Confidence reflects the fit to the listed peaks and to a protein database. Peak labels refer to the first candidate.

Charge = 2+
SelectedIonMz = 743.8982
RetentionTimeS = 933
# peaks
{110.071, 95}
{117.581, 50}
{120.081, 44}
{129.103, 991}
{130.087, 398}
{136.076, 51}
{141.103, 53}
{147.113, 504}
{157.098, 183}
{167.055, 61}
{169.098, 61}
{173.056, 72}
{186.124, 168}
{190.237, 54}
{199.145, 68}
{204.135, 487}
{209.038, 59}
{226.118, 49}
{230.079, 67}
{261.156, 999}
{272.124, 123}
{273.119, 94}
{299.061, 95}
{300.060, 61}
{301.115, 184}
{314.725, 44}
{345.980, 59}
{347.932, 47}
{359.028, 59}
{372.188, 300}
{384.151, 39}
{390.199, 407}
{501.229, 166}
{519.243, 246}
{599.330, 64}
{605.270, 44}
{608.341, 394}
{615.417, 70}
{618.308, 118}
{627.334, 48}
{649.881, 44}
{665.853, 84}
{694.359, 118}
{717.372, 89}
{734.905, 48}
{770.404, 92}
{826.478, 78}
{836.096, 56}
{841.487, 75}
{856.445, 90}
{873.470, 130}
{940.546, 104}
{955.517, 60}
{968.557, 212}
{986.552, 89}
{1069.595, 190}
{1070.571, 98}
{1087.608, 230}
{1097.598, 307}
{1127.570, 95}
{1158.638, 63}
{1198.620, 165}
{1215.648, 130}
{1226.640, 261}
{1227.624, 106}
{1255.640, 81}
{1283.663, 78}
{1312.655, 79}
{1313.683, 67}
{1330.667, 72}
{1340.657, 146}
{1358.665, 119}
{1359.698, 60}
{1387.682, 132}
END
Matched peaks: 147.113 (y1), 204.135 (y2), 261.156 (y3), 390.199 (y4), 519.243 (y5), 618.308 (y6), 717.372 (y7), 873.470 (y8), 986.552 (y9), 1087.608 (y10), 1158.638 (y11), 608.341 (y12(2+)), 665.853 (y13(2+)), 694.359 (y14(2+)), 157.098 (b2), 272.124 (b3), 501.229 (b6), 770.404 (b8), 968.557 (b10), 1097.598 (b11), 1226.640 (b12), 1283.663 (b13), 130.087 (y1-NH3), 186.124 (y2-H2O), 372.188 (y4-H2O), 856.445 (y8-NH3), 1069.595 (y10-H2O), 1070.571 (y10-NH3), 599.330 (y12-H2O(2+)), 1313.683 (y13-NH3), 129.103 (a2), 734.905 (p-H2O(2+)), 173.056 (int GD), 199.145 (int VV), 230.079 (int GDG), 301.115 (int GDGA)
ID: VGDGATIRVVEEGGK
How sure: 99%
Modified residues: none; Chemical formula: C62H107N19O23; Theoretical neutral mass: 1485.7787 Da; Precursor mass error: +2.1 ppm; Source protein: HEAT repeat domain-containing protein (NITMOv2_4495, A0A0K2GJ17); Position in protein: 69-83; Protein's organism: Nitrospira moscoviensis; Precursor neutral mass: 1485.782 Da; Order taken from the database: none

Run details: The analysed material came from Nitrospira moscoviensis. Experimental condition: strain: M-1; genome: NZ_CP011801.1; material: cells; medium: NOB mineral salts medium with nitrite; setting: membrane bioreactor, steady state; extract: membrane protein fraction (DDM solubilised). Proteins were cut into peptides with trypsin. The instrument used was Q Exactive.